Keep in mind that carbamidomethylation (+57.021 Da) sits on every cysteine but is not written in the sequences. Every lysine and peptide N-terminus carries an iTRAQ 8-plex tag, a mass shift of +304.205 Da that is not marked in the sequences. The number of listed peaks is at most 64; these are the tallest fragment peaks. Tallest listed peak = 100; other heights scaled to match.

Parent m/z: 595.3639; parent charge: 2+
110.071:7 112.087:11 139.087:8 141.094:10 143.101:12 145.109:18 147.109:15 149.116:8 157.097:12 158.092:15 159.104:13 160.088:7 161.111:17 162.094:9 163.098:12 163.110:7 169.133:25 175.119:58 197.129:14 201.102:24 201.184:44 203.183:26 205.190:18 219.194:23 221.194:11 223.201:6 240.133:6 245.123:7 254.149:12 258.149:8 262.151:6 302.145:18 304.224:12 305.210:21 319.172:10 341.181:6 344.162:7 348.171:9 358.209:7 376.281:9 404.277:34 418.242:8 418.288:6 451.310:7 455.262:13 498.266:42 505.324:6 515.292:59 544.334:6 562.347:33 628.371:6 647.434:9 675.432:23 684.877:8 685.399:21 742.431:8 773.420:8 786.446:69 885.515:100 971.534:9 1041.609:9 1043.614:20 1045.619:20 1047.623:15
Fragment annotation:
Imm-R-NH3 112.087
y1-NH3 158.092
y1 175.119
y2-NH3 245.123
internal PVG 254.149
y5++ 258.149
y2 262.151
y3-NH3 302.145
tag ion 305.210
y3 319.172
internal PVGS 341.181
a1 376.281
b1 404.277
y4 418.242
y5-NH3 498.266
b2 505.324
y5 515.292
b3-H2O 544.334
b3 562.347
y6 628.371
a4 647.434
b4 675.432
y7 685.399
y8 786.446
Putative IDs:
#1 VTGIPVGSR	99%
Calculated monoisotopic mass: 1188.7133 Da
Precursor error: -0.1 ppm
Explained intensity: 45%
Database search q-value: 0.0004
Organism: Phaeodactylum tricornutum

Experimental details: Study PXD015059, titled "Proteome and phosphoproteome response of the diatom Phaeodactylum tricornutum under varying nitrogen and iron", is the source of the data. The sample is from Phaeodactylum tricornutum. Recorded for this sample: material: cells. The sample was digested using trypsin. Instrument = LTQ Orbitrap Velos.